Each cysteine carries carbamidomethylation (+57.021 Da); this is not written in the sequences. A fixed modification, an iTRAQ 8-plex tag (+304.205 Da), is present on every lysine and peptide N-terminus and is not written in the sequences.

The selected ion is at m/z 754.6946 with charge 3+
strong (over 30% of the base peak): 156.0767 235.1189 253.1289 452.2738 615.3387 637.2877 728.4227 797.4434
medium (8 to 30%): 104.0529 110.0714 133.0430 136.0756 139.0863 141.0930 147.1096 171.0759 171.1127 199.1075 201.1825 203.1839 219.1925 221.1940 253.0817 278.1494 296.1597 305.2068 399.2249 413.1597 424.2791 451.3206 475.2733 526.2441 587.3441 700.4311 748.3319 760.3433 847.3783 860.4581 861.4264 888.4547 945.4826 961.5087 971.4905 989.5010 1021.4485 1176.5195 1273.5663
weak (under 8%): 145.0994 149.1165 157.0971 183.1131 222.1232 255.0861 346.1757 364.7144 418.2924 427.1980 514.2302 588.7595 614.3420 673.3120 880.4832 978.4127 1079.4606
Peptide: FYLCTPPTMSSFLCPH
Probability: 99%
Mods: only the fixed ones | Chemical formula: C96[13C]7H152N23[15N]O27S3 | Theoretical neutral mass: 2261.0626 Da | Matched intensity: 73% | Cleavages seen: 15 of 15 | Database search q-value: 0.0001 | Precursor neutral mass: 2261.062 Da | Cleavage: one end was not made by the enzyme | Order not fixed by the main ion series: none
Ions assigned:
| m/z | ion |
|---|---|
| 156.08 | y1+ |
| 253.13 | y2+ |
| 413.16 | y3+ |
| 526.24 | y4+ |
| 673.31 | y5+ |
| 760.34 | y6+ |
| 847.38 | y7+ |
| 978.41 | y8+ |
| 1079.46 | y9+ |
| 1176.52 | y10+ |
| 588.76 | y10++ |
| 1273.57 | y11+ |
| 637.29 | y11++ |
| 452.27 | b1+ |
| 615.34 | b2+ |
| 728.42 | b3+ |
| 888.45 | b4+ |
| 989.50 | b5+ |
| 235.12 | y2-H2O+ |
| 971.49 | b5-H2O+ |
| 424.28 | a1+ |
| 587.34 | a2+ |
| 700.43 | a3+ |
| 860.46 | a4+ |
| 961.51 | a5+ |
| 171.11 | int(TP-CO) |
| 199.11 | int(TP) |
| 278.15 | int(TPP-H2O) |
| 296.16 | int(TPP) |
| 427.20 | int(PPTM) |
| 514.23 | int(PPTMS) |
| 104.05 | imm(M) |
| 110.07 | imm(H) |
| 133.04 | imm(C(cam)) |
| 136.08 | imm(Y) |

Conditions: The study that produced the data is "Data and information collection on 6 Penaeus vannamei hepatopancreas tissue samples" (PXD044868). In terms of species, the sample is from Penaeus vannamei. The sample: material: hepatopancreas; treatment: white spot syndrome virus infection; time: 12 h post infection. Protease for the digest: trypsin. Note that the instrument was Q Exactive HF.